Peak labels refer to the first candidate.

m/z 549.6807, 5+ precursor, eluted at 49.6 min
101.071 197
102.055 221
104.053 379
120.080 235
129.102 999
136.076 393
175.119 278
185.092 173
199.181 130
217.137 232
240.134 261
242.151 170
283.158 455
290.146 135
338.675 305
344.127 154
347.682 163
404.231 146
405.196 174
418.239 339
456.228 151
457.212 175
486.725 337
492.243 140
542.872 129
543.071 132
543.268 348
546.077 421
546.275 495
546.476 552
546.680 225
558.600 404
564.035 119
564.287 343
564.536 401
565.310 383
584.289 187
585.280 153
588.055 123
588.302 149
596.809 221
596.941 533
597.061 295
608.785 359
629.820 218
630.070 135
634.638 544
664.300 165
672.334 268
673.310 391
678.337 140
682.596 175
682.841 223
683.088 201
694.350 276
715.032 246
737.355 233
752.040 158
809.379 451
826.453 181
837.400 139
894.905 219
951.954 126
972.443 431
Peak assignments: 175.12 y1 +R, 290.15 y2 +D, 418.24 y3 +K, 565.31 y4 +F, 283.16 y4^2, 694.35 y5 +E, 347.68 y5^2, 809.38 y6 +D, 405.20 y6^2, 972.44 y7 +Y, 486.73 y7^2, 543.27 y8^2 +L, 608.79 y9^2 +M, 673.31 y10^2 +E, 737.36 y11^2 +K, 837.40 y13^2 +AE, 558.60 y13^3, 894.91 y14^2 +D, 596.94 y14^3, 634.64 y15^3 +L, 672.33 y16^3 +L, 715.03 y17^3 +K, 338.68 y5-H2O^2, 664.30 y10-H2O^2, 344.13 b3-NH3, 456.23 b4-H2O, 457.21 b4-NH3, 584.29 b5-H2O, 826.45 b7-NH3, 101.07 a1, 546.08 prec-H2O^5, 546.28 prec-NH3^5, 242.15 internal-LQ, 102.06 immonium E, 104.05 immonium M, 120.08 immonium F, 136.08 immonium Y, 546.48 prec-NH3^5 isotope, 546.68 prec-NH3^5 2nd isotope
Sequences that fit:
- QTMLQKLLDAEKEMLYDEFKDR [99%]
Modifications: none | Share of listed intensity explained: 68% | Bond coverage: 16 of 21 | Taxon: Akkermansia muciniphila | Precursor neutral mass: 2743.367 Da

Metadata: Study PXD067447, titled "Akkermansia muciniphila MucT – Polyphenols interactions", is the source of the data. The sample was sourced from Akkermansia muciniphila ATCC BAA-835. Sample details: strain: MucT (ATCC BAA-835); material: cells; medium: basal medium; treatment: vehicle control; time: 12 h. Proteolytic enzyme: trypsin. Note that the data were acquired on Orbitrap Exploris 480 with HCD fragmentation.